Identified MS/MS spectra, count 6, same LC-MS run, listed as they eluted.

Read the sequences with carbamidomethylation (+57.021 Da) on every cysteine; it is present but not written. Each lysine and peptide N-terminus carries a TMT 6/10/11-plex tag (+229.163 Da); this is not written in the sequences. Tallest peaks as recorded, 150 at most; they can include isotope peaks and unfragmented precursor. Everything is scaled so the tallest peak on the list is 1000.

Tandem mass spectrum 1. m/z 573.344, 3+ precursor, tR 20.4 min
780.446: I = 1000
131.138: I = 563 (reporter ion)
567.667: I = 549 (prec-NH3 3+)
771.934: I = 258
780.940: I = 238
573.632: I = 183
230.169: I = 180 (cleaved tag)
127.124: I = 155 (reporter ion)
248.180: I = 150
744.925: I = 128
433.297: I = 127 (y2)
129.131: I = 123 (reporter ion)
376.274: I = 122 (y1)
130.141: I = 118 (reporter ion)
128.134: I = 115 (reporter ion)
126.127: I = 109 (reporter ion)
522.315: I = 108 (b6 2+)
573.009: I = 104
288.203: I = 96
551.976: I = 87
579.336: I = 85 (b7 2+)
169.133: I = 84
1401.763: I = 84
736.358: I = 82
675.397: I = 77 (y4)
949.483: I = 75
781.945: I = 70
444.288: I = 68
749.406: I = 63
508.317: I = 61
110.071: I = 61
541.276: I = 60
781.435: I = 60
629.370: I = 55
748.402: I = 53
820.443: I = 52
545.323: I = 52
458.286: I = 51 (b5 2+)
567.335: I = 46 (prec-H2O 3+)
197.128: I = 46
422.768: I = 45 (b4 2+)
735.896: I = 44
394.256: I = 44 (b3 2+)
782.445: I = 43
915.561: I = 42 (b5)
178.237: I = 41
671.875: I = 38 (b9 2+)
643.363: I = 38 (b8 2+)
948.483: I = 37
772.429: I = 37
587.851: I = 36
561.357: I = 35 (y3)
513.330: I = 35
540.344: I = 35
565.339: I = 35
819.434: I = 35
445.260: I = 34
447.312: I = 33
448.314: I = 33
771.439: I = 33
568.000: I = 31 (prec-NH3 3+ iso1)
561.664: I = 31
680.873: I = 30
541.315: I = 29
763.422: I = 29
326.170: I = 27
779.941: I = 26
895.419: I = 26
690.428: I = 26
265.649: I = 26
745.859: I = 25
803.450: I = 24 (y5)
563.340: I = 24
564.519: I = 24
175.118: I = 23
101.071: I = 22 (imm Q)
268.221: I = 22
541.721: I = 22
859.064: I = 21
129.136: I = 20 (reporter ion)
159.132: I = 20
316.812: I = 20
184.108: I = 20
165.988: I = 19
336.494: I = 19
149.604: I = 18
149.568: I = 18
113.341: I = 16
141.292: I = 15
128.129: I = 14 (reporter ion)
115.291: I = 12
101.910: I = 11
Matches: {"KAEGAQNQGK": 0.99}
Molecular formula: C65[13C]12H131N18[15N]3O22 | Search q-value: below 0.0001 | Protein match: Ribosome receptor lysine/proline rich domain-containing protein (RRBP1, A0ABI7VW53)

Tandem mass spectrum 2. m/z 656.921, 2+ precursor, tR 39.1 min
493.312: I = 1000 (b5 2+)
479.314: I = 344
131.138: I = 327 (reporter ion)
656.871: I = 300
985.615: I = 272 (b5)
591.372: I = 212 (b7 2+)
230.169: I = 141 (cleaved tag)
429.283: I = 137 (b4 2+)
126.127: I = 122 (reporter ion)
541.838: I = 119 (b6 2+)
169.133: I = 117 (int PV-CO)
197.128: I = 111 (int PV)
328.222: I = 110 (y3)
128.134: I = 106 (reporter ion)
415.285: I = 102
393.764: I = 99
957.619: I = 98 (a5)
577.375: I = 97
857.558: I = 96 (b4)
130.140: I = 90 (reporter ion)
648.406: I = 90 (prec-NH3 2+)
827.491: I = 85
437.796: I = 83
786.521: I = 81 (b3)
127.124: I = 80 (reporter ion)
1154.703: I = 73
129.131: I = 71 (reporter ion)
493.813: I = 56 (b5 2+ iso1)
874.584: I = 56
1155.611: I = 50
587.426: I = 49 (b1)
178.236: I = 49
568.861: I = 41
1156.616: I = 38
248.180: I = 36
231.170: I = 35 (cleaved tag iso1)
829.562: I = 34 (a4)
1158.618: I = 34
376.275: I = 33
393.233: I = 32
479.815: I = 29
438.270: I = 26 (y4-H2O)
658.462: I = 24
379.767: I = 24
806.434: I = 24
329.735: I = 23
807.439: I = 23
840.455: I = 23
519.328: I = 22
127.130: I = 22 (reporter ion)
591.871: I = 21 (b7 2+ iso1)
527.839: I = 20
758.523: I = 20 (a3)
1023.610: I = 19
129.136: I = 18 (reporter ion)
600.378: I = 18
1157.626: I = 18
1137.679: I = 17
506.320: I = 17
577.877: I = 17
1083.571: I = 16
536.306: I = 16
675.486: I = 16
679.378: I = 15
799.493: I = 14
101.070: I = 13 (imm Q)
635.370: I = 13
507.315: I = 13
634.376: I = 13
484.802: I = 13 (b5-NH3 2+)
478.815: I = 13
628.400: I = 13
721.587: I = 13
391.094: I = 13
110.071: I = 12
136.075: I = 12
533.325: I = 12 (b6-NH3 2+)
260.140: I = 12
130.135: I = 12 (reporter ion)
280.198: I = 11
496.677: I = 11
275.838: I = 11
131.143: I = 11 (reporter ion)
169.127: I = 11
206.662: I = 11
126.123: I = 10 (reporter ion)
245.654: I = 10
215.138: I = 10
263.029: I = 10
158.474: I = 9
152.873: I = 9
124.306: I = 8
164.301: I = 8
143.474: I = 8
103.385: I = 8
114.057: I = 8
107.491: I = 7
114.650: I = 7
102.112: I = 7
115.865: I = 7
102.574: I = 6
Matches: {"KAQAQPVL": 0.99}
Molecular formula: C54[13C]8H107N13[15N]2O15 | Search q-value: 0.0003 | Protein match: ATP synthase subunit b (ATP5PB, A0ABI7Z181)

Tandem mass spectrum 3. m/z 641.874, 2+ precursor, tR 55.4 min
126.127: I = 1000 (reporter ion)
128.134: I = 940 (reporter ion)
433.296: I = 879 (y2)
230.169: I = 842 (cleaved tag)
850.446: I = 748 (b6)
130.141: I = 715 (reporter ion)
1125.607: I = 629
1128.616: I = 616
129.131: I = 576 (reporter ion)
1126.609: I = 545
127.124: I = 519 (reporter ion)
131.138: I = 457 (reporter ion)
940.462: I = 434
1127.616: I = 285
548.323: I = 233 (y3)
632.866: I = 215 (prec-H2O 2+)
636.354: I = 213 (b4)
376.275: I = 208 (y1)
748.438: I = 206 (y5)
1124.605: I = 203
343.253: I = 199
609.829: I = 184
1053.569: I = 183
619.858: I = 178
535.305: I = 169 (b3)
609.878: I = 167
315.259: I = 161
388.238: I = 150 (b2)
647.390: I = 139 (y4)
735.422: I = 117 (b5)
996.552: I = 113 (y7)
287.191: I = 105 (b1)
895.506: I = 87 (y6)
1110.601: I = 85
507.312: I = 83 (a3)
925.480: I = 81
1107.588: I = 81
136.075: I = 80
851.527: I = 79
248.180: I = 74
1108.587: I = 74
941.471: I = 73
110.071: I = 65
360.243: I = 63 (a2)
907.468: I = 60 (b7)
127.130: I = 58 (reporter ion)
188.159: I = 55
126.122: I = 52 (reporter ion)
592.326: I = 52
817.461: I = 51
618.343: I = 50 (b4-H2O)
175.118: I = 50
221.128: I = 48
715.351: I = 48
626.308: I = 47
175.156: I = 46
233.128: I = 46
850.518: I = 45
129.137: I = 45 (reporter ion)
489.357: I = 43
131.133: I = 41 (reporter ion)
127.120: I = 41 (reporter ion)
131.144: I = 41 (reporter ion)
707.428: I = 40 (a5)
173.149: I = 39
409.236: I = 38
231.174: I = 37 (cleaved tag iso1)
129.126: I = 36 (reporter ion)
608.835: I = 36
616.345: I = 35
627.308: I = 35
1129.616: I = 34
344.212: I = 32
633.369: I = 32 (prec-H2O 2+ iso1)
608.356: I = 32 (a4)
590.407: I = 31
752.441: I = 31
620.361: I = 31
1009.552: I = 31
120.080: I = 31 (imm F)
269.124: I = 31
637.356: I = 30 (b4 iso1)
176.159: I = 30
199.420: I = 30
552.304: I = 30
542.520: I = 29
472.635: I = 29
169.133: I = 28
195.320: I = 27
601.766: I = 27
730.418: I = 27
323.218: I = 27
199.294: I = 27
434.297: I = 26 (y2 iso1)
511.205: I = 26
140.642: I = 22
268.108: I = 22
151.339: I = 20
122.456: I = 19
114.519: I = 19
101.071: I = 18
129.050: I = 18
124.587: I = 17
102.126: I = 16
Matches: {"GTFTVDGK": 0.99}
Molecular formula: C52[13C]8H97N11[15N]2O17 | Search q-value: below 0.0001 | Protein match: Aldose 1-epimerase (GALM, A0ABI7YSR3)

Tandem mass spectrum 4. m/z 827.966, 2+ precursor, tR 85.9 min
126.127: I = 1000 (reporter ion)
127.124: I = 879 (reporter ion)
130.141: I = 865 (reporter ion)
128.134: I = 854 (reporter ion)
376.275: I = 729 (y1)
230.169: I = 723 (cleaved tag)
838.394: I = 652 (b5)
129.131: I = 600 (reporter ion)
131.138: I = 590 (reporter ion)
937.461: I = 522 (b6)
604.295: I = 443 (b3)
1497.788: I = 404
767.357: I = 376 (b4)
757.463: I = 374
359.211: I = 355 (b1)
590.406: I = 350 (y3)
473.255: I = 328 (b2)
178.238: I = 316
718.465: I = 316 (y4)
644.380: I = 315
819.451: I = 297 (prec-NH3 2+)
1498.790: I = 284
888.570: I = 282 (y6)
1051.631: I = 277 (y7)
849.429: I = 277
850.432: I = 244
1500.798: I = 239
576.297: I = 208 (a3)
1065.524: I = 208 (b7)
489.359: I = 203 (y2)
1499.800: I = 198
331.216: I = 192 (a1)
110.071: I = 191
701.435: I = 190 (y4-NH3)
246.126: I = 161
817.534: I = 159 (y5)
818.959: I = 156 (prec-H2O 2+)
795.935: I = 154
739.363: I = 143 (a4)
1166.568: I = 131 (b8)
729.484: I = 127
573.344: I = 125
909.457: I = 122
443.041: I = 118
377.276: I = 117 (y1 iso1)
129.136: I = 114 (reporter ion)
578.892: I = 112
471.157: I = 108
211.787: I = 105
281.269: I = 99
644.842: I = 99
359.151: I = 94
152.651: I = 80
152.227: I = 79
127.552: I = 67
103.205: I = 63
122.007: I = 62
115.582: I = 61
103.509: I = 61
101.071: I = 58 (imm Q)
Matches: {"ENMYAVQTLK": 0.99}
Molecular formula: C68[13C]8H125N15[15N]2O21S | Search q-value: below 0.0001 | Protein match: ENTH domain-containing protein (EPN1, A0ABI7ZUU4)

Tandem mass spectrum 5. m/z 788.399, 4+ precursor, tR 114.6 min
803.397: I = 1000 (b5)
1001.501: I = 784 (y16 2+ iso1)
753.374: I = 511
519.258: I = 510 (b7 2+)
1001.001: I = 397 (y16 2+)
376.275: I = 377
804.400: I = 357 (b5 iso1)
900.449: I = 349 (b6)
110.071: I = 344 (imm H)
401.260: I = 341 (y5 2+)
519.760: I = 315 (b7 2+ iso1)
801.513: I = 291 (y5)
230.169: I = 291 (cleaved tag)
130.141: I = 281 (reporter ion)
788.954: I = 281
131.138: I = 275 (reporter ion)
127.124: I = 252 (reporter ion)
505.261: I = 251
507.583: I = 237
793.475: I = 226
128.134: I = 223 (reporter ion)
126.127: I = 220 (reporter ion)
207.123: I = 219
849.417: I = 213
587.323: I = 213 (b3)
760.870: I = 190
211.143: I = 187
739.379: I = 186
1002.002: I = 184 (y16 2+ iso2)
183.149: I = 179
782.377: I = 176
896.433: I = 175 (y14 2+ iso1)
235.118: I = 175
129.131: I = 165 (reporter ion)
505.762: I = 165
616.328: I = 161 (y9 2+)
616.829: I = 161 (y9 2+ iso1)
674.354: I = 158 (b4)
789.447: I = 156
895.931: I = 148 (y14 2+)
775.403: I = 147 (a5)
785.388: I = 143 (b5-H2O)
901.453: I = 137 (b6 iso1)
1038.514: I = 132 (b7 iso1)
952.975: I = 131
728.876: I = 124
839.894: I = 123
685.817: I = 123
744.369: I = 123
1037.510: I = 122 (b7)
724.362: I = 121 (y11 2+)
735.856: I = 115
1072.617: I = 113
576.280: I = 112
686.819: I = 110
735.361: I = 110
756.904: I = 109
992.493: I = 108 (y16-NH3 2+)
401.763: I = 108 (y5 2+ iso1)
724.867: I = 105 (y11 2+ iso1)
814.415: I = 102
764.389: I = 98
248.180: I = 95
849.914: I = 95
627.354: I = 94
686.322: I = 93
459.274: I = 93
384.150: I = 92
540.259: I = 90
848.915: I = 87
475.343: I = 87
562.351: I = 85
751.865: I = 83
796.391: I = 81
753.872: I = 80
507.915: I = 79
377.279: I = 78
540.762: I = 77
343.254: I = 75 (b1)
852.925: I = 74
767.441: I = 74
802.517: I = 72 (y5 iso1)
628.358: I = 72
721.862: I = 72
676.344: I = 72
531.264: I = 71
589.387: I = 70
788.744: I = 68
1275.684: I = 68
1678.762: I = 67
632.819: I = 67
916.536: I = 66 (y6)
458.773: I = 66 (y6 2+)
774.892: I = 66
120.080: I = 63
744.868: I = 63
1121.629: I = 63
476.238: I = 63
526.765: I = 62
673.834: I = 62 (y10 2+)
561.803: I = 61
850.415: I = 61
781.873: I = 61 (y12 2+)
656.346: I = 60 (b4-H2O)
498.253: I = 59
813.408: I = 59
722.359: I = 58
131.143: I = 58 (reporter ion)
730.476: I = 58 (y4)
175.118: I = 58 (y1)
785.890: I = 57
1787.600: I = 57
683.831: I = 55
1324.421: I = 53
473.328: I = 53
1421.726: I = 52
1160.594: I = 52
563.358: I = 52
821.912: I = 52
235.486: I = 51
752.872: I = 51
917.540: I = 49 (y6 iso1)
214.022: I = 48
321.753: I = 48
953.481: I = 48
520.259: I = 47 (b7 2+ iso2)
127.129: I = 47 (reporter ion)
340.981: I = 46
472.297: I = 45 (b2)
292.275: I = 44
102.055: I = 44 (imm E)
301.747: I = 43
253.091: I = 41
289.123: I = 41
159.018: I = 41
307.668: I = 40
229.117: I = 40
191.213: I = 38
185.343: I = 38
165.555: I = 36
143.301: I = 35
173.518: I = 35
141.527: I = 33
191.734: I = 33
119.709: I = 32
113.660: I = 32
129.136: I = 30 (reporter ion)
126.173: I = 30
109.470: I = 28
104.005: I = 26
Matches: {"IEDSEPHIPLIDDTDAEDDAPTKR": 0.99}
Molecular formula: C129[13C]8H218N32[15N]2O50 | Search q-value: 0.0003 | Protein match: Calcium-transporting ATPase (ATP2B1, A0ABI7X6X9)

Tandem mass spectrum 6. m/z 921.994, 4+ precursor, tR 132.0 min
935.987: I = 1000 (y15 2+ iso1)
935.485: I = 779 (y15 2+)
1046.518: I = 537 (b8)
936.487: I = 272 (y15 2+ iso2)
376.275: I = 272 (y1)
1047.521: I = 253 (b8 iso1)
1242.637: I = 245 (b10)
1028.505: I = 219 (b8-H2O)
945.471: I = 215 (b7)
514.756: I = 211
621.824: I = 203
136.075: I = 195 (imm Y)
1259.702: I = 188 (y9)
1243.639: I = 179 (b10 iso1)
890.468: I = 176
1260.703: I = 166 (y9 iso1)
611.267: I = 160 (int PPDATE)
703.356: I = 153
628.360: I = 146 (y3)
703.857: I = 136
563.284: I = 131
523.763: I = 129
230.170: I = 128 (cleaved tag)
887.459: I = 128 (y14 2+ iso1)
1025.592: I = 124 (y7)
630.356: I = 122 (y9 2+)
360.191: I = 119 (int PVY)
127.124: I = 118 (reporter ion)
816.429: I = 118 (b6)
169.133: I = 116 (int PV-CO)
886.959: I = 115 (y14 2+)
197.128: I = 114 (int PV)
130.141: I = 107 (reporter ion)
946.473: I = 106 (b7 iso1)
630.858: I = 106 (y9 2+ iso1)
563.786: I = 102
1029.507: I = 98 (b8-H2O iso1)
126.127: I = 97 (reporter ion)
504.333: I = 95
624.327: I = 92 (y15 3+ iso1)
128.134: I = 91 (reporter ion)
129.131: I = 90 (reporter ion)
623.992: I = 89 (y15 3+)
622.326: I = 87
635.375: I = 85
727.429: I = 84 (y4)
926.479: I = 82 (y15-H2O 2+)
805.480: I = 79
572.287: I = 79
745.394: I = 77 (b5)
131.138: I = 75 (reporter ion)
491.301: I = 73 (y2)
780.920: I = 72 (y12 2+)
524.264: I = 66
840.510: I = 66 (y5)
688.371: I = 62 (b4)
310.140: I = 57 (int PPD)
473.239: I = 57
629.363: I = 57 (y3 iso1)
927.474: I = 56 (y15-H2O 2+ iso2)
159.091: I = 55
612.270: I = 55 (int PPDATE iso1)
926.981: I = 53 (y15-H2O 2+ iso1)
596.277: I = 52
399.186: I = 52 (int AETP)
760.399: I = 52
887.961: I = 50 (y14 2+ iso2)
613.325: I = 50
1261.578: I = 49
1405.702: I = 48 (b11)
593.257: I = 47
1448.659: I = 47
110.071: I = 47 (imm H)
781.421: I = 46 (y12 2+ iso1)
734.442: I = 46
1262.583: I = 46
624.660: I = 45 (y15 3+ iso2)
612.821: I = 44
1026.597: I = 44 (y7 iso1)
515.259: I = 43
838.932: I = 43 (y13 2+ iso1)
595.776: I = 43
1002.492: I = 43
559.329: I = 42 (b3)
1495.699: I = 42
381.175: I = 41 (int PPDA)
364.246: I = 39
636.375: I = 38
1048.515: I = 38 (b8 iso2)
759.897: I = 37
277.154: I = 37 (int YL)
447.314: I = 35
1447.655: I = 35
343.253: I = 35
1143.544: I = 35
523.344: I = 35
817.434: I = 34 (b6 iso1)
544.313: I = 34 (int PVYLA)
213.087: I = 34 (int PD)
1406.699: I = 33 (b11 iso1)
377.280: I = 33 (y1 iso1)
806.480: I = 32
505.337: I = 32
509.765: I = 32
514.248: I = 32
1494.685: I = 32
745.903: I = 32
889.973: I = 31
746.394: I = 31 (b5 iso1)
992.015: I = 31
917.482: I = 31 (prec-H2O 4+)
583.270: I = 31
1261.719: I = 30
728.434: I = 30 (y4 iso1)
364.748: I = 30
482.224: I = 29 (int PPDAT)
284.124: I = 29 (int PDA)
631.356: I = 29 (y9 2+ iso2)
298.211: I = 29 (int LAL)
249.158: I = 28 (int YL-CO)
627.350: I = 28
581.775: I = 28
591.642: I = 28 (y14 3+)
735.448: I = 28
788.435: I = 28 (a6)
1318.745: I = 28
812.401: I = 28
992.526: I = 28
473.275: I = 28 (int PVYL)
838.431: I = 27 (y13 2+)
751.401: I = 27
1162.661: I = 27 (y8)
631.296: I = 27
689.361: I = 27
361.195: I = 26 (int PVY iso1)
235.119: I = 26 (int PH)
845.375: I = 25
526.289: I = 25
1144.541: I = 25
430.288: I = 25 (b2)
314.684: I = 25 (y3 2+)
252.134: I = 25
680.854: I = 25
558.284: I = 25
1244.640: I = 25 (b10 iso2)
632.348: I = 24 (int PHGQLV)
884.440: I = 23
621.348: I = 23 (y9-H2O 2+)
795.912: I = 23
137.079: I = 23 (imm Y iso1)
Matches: {"TVEEGAETPVYLALLPPDATEPHGQLVHDK": 0.99}
Molecular formula: C160[13C]8H264N38[15N]2O52 | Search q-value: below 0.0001 | Protein match: Carbonyl reductase (NADPH) (CBR3, A0ABI8AHP1)
Probable co-eluting peptide: HLCGDTNYAWPTAEIAVMGAK (3+, m/z 921.81): y2 = 447.314, y3 = 504.333, y4 = 635.375, y5 = 734.442, y6 = 805.480, b9 = 1261.578, b10 = 1447.655

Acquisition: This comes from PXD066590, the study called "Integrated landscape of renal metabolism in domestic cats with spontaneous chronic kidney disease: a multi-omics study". The biological source of the sample is Felis catus. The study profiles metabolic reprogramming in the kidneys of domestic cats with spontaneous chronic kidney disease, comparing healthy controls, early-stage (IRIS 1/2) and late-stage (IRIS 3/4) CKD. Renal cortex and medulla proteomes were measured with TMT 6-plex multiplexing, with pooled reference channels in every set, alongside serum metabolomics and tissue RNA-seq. Conditions of this sample: material: kidney cortex. Proteins were subjected to digestion with trypsin. Measurements were performed with Orbitrap Fusion Lumos as the instrument.